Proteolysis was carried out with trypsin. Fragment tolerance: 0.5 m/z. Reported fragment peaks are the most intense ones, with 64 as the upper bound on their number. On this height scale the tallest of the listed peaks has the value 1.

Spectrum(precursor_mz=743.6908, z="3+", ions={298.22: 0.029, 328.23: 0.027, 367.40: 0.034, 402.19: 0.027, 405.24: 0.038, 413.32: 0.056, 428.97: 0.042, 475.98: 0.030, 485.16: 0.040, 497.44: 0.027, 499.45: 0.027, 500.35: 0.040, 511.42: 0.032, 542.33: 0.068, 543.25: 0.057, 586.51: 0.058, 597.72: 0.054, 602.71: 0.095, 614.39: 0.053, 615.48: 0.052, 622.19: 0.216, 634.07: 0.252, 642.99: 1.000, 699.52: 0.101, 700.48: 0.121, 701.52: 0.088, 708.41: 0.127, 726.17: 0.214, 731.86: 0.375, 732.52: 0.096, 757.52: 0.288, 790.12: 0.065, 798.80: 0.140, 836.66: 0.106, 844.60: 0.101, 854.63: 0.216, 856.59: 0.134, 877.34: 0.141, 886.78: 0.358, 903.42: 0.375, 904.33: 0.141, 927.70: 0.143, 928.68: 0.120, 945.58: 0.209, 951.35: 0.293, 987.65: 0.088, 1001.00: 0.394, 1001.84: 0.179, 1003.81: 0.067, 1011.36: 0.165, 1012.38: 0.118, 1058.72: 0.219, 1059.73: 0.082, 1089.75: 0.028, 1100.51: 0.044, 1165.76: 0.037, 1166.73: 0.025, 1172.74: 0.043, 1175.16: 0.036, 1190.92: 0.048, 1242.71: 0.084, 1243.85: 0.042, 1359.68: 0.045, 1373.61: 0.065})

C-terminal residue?
Arginine [R].

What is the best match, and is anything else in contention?
ATDNTTIDIPEAMVNTELDR[Label:13C(6)15N(4)]
Confidence: 0.99

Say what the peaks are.
402.19 b4 | 413.32 y3 | 428.97 y7^2 | 542.33 y4 | 622.19 b12^2 | 634.07 y11-H2O^2 | 642.99 y11^2 | 699.52 y12^2 or b7-H2O | 700.48 b7-NH3 | 757.52 y6 | 844.60 b16^2 | 856.59 y7 | 945.58 b9 | 987.65 y8 | 1058.72 y9 | 1059.73 y9 iso1 | 1242.71 b12 | 1243.85 b12 iso1 | 1373.61 b13

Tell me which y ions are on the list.
y3, y4, y6, y7, y8, y9 and y11.

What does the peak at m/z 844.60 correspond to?
The signal at m/z 844.60 is annotated b16^2: the first 16 residues (ATDNTTIDIPEAMVNT), charge 2+.

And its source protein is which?
Trigger factor (tig, P66934), residues 296 to 315.

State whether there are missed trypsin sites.
There are none.